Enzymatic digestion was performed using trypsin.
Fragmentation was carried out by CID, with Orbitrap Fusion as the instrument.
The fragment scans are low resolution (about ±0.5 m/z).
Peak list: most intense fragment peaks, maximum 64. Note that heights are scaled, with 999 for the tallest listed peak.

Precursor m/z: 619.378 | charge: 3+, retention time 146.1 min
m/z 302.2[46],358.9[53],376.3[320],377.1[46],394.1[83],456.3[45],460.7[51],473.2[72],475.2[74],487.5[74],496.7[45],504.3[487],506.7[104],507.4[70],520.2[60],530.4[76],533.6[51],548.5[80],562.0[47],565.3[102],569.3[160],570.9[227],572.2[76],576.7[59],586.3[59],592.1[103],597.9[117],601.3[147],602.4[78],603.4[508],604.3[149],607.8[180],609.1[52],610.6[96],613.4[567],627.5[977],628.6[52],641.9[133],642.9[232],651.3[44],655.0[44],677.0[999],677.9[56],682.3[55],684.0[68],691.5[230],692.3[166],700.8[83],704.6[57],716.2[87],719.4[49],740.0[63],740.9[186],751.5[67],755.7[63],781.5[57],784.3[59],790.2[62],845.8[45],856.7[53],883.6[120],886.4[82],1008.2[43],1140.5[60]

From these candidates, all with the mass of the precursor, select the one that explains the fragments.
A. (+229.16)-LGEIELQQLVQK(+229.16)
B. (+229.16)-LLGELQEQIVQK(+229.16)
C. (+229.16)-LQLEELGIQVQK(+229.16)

Pick B, (+229.16)-LLGELQEQIVQK(+229.16). Counting the matched b and y ions gives 9 for A, 14 for B and 6 for C.

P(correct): 0.99
Peak annotations:
677.0 → b10(2+)
627.5 → b9(2+)
613.4 → precursor-H2O(3+)
603.4 → y3
504.3 → y2
376.3 → y1
570.9 → b8(2+)
740.9 → b11(2+)
607.8 → y8(2+)
604.3 → y3+i
883.6 → b6
506.7 → b7(2+)
716.2 → y4
700.8 → y10(2+)
1140.5 → b8
302.2 → y3(2+)
377.1 → y1+i
456.3 → b2